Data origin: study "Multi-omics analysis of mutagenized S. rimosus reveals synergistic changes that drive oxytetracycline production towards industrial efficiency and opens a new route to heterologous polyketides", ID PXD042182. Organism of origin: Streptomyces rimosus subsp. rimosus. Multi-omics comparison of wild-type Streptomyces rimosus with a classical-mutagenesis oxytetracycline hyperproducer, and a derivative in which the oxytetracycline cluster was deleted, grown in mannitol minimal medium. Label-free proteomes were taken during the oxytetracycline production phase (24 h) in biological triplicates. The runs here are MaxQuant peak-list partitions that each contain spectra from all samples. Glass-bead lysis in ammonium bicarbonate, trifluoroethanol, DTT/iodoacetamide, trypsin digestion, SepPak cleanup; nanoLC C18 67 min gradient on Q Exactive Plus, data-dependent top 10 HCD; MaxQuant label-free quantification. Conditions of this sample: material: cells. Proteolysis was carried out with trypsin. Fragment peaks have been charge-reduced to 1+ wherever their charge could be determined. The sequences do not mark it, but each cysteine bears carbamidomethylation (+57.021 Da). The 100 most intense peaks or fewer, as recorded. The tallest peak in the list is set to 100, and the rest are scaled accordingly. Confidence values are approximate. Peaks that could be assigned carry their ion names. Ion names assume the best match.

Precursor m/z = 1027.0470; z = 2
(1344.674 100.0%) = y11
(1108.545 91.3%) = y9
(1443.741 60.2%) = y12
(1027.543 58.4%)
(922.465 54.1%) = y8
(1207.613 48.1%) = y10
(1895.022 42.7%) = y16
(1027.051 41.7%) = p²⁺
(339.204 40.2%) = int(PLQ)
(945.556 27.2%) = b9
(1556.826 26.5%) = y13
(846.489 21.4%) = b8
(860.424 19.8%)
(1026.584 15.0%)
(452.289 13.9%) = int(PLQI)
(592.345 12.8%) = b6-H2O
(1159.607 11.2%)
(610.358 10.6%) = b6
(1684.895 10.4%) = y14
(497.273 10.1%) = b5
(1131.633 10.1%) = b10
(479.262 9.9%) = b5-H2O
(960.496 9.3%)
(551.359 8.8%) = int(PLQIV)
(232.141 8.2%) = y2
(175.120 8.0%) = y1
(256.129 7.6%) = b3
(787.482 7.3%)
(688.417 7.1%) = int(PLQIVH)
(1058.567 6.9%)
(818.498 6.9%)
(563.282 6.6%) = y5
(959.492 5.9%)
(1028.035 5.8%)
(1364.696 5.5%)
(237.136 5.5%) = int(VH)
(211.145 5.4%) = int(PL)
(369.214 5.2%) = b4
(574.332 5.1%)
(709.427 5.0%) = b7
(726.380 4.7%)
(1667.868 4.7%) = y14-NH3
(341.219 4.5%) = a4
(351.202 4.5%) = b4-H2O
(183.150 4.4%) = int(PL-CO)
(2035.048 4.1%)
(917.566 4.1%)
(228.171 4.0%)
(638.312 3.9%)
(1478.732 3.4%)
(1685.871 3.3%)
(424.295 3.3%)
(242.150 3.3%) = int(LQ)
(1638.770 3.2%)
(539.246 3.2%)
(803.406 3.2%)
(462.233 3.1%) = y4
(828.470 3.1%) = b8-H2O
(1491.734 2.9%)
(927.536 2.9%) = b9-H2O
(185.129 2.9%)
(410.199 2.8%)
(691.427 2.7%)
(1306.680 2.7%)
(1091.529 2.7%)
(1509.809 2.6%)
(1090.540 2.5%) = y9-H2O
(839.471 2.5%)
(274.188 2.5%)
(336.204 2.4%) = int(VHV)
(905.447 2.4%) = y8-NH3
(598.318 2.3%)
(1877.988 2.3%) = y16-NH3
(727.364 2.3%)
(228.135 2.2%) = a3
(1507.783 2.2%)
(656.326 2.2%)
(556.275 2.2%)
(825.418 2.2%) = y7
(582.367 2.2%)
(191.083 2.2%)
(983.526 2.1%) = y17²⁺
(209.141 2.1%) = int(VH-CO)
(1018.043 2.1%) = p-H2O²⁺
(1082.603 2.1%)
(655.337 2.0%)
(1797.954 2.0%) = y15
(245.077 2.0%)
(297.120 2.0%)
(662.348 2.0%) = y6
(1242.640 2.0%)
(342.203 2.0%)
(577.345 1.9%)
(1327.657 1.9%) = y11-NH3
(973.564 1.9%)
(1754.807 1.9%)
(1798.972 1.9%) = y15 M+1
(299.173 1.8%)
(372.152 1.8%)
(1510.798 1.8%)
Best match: SAPLQIVHVWPYVTTEGR (99%)
Formula: C95H145N25O26 | Matched intensity: 74% | Cleavages seen: 16 of 17 | Protein: Universal stress protein (SRIMR7_28480, A0ABY3Z7H1) | Protein's organism: Streptomyces rimosus